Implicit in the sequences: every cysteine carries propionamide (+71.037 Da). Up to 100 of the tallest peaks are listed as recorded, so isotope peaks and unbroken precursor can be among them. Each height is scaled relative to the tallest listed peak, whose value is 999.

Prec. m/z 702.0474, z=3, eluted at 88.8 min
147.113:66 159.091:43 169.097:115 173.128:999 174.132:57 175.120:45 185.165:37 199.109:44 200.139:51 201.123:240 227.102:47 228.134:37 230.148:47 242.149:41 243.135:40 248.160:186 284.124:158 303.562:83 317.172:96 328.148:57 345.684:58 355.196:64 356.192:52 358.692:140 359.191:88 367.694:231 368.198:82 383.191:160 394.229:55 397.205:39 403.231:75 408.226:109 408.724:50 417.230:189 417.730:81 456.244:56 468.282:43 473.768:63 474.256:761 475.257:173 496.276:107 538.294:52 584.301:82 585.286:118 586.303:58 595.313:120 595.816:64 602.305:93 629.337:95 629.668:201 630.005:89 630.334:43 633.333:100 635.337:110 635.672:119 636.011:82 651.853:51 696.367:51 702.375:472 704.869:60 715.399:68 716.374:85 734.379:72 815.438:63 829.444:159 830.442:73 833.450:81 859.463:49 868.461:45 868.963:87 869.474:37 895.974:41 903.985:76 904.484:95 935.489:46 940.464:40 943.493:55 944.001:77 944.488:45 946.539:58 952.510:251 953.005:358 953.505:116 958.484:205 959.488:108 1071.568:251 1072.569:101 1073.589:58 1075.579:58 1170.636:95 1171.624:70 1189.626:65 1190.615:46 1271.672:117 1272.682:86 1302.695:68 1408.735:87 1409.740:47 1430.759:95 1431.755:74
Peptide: SLPADVIHTVIENLQPETK, very high, 99%
Error: -0.4 ppm; Share of listed intensity explained: 67%; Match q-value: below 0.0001; Taxon: Bos taurus; Stretches of unproven order: S1-L2, D5-I7, L14-Q15, P16-E17
Fragment assignments:
147.113  y1
169.097  internal-PA
173.128  a2
174.132  a2 M+1
199.109  internal-PE-CO
200.139  internal-NL-CO
201.123  b2
227.102  internal-PE
228.134  internal-NL
230.148  y2-H2O
242.149  internal-LQ
243.135  internal-IE
248.160  y2
284.124  internal-PAD
328.148  internal-PET
356.192  internal-NLQ
359.191  y3-H2O
383.191  internal-PADV
397.205  internal-LPAD
408.226  b8-H2O 2+
408.724  b8-H2O 2+ M+1
417.230  b8 2+
417.730  b8 2+ M+1
456.244  y4-H2O
474.256  y4
475.257  y4 M+1
496.276  internal-PADVI
584.301  y5-H2O
585.286  y5-NH3
633.333  internal-PADVIH
635.337  y17 3+
635.672  y17 3+ M+1
636.011  y17 3+ M+2
696.367  p-NH3 3+
704.869  y12 2+
715.399  y6
815.438  b8-H2O
829.444  y7
830.442  y7 M+1
833.450  b8
859.463  y15-H2O 2+
868.461  y15 2+
868.963  y15 2+ M+1
903.985  y16 2+
904.484  y16 2+ M+1
940.464  y8-H2O
944.001  y17-NH3 2+
952.510  y17 2+
953.005  y17 2+ M+1
953.505  y17 2+ M+2
958.484  y8
959.488  y8 M+1
1071.568  y9
1072.569  y9 M+1
1170.636  y10
1408.735  y12
1409.740  y12 M+1

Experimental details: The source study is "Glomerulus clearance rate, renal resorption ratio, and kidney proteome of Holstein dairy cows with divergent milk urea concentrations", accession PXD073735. The biological material was derived from Bos taurus. Recorded for this sample: strain: German Holstein; material: kidney cortex and medulla; medium: total mixed ration, 15% crude protein. Digestion was done with trypsin. The instrument used was Q Exactive HF.